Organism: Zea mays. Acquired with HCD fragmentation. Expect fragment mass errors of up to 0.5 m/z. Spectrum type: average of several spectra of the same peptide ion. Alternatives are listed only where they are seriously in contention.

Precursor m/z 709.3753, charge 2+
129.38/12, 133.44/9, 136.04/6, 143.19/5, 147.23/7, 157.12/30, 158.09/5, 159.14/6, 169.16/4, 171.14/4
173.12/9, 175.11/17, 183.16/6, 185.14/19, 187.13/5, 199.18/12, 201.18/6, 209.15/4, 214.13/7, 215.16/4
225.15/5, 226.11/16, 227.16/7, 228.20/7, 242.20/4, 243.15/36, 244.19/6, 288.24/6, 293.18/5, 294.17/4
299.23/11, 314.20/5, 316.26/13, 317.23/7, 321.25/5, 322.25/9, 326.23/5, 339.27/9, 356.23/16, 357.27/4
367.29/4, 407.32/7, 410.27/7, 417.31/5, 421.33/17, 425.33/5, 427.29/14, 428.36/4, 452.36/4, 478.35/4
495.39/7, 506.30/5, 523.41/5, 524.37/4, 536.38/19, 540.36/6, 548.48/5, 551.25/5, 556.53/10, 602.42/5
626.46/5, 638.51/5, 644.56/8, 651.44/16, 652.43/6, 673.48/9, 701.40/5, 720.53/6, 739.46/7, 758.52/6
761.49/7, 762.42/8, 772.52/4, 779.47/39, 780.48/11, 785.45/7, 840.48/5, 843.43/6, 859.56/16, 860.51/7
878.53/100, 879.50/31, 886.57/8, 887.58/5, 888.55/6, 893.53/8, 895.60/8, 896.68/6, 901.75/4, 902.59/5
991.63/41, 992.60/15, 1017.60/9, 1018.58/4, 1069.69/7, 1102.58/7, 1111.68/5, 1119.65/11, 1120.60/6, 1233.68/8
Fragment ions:
mz,ion
175.11,y1
322.25,y2
421.33,y3
536.38,y4
651.44,y5
779.47,y6
878.53,y7
991.63,y8
1119.65,y9
1233.68,y10
185.14,b2
299.23,b3
427.29,b4
540.36,b5
761.49,y6-H2O
762.42,y6-NH3
1102.58,y9-NH3
410.27,b4-NH3
523.41,b5-NH3
157.12,a2
428.36,b4 iso1
652.43,y5 iso1
780.48,y6 iso1
879.50,y7 iso1
992.60,y8 iso1
1120.60,y9 iso1
Peptide matches: {"ALNQIVQDDVFR": 0.99}
Calculated mass: 1416.7361 Da
Explained intensity: 47%
Bond coverage: 10 of 11